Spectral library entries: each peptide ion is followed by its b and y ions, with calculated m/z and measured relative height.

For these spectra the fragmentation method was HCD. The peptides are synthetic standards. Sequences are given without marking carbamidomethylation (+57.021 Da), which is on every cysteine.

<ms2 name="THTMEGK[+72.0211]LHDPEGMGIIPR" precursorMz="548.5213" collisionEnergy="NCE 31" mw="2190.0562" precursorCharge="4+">
<msms>
  <p mz="175.119" intensity="32" ann="y1"/>
  <p mz="193.132" intensity="7" ann="y3^2"/>
  <p mz="236.105" intensity="1" ann="b4^2"/>
  <p mz="239.114" intensity="49" ann="b2"/>
  <p mz="249.674" intensity="1" ann="y4^2"/>
  <p mz="272.172" intensity="48" ann="y2"/>
  <p mz="278.184" intensity="2" ann="y5^2"/>
  <p mz="340.162" intensity="13" ann="b3"/>
  <p mz="343.705" intensity="1" ann="y6^2"/>
  <p mz="385.256" intensity="69" ann="y3"/>
  <p mz="471.202" intensity="3" ann="b4"/>
  <p mz="498.340" intensity="19" ann="y4"/>
  <p mz="555.361" intensity="100" ann="y5"/>
  <p mz="600.245" intensity="3" ann="b5"/>
  <p mz="611.780" intensity="21" ann="b10^2"/>
  <p mz="660.306" intensity="4" ann="b11^2"/>
  <p mz="686.402" intensity="7" ann="y6"/>
  <p mz="724.827" intensity="7" ann="b12^2"/>
  <p mz="743.423" intensity="8" ann="y7"/>
  <p mz="753.338" intensity="47" ann="b13^2"/>
  <p mz="796.417" intensity="1" ann="y14^2"/>
  <p mz="818.858" intensity="2" ann="b14^2"/>
  <p mz="847.369" intensity="21" ann="b15^2"/>
  <p mz="857.382" intensity="2" ann="b7"/>
  <p mz="872.466" intensity="2" ann="y8"/>
  <p mz="903.911" intensity="2" ann="b16^2"/>
  <p mz="926.458" intensity="3" ann="y16^2"/>
  <p mz="970.466" intensity="1" ann="b8"/>
  <p mz="1107.525" intensity="1" ann="b9"/>
  <p mz="1222.552" intensity="8" ann="b10"/>
</msms>
</ms2>

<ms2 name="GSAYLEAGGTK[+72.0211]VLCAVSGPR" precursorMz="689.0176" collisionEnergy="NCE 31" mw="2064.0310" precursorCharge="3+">
<msms>
  <p mz="145.061" intensity="2" ann="b2"/>
  <p mz="165.100" intensity="4" ann="y3^2"/>
  <p mz="175.119" intensity="18" ann="y1"/>
  <p mz="216.098" intensity="28" ann="b3"/>
  <p mz="258.150" intensity="13" ann="y5^2"/>
  <p mz="272.172" intensity="11" ann="y2"/>
  <p mz="329.193" intensity="64" ann="y3"/>
  <p mz="379.161" intensity="17" ann="b4"/>
  <p mz="416.225" intensity="92" ann="y4"/>
  <p mz="492.245" intensity="14" ann="b5"/>
  <p mz="515.294" intensity="81" ann="y5"/>
  <p mz="554.269" intensity="10" ann="b11^2"/>
  <p mz="586.331" intensity="100" ann="y6"/>
  <p mz="603.804" intensity="1" ann="b12^2"/>
  <p mz="621.288" intensity="10" ann="b6"/>
  <p mz="692.325" intensity="17" ann="b7"/>
  <p mz="749.346" intensity="6" ann="b8"/>
  <p mz="775.880" intensity="69" ann="b15^2"/>
  <p mz="806.368" intensity="8" ann="b9"/>
  <p mz="859.445" intensity="7" ann="y8"/>
  <p mz="868.930" intensity="11" ann="b17^2"/>
  <p mz="907.416" intensity="5" ann="b10"/>
  <p mz="945.967" intensity="1" ann="b19^2"/>
  <p mz="958.514" intensity="7" ann="y9"/>
  <p mz="960.996" intensity="1" ann="y18^2"/>
  <p mz="1158.630" intensity="1" ann="y10"/>
  <p mz="1206.600" intensity="7" ann="b12"/>
  <p mz="1316.699" intensity="6" ann="y12"/>
  <p mz="1319.684" intensity="4" ann="b13"/>
  <p mz="1373.721" intensity="3" ann="y13"/>
</msms>
</ms2>

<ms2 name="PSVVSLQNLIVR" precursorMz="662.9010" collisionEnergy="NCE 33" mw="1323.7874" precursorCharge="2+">
<msms>
  <p mz="175.119" intensity="11" ann="y1"/>
  <p mz="185.092" intensity="35" ann="b2"/>
  <p mz="274.187" intensity="4" ann="y2"/>
  <p mz="284.160" intensity="43" ann="b3"/>
  <p mz="371.732" intensity="1" ann="y6^2"/>
  <p mz="383.229" intensity="9" ann="b4"/>
  <p mz="387.271" intensity="4" ann="y3"/>
  <p mz="470.261" intensity="4" ann="b5"/>
  <p mz="500.355" intensity="3" ann="y4"/>
  <p mz="583.345" intensity="1" ann="b6"/>
  <p mz="614.398" intensity="11" ann="y5"/>
  <p mz="742.457" intensity="26" ann="y6"/>
  <p mz="855.541" intensity="24" ann="y7"/>
  <p mz="938.531" intensity="1" ann="b9"/>
  <p mz="942.573" intensity="100" ann="y8"/>
  <p mz="1041.641" intensity="67" ann="y9"/>
  <p mz="1140.710" intensity="26" ann="y10"/>
  <p mz="1227.742" intensity="31" ann="y11"/>
</msms>
</ms2>

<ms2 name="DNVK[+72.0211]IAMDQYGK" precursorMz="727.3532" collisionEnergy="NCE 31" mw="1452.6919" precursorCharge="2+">
<msms>
  <p mz="147.113" intensity="16" ann="y1"/>
  <p mz="204.134" intensity="13" ann="y2"/>
  <p mz="230.077" intensity="100" ann="b2"/>
  <p mz="329.146" intensity="24" ann="b3"/>
  <p mz="367.198" intensity="16" ann="y3"/>
  <p mz="371.165" intensity="4" ann="y6^2"/>
  <p mz="495.256" intensity="17" ann="y4"/>
  <p mz="529.262" intensity="14" ann="b4"/>
  <p mz="544.258" intensity="1" ann="b9^2"/>
  <p mz="563.284" intensity="3" ann="y9^2"/>
  <p mz="610.283" intensity="14" ann="y5"/>
  <p mz="642.346" intensity="10" ann="b5"/>
  <p mz="713.383" intensity="3" ann="b6"/>
  <p mz="741.324" intensity="17" ann="y6"/>
  <p mz="812.361" intensity="68" ann="y7"/>
  <p mz="925.445" intensity="46" ann="y8"/>
  <p mz="1087.509" intensity="1" ann="b9"/>
  <p mz="1125.561" intensity="28" ann="y9"/>
  <p mz="1224.629" intensity="5" ann="y10"/>
</msms>
</ms2>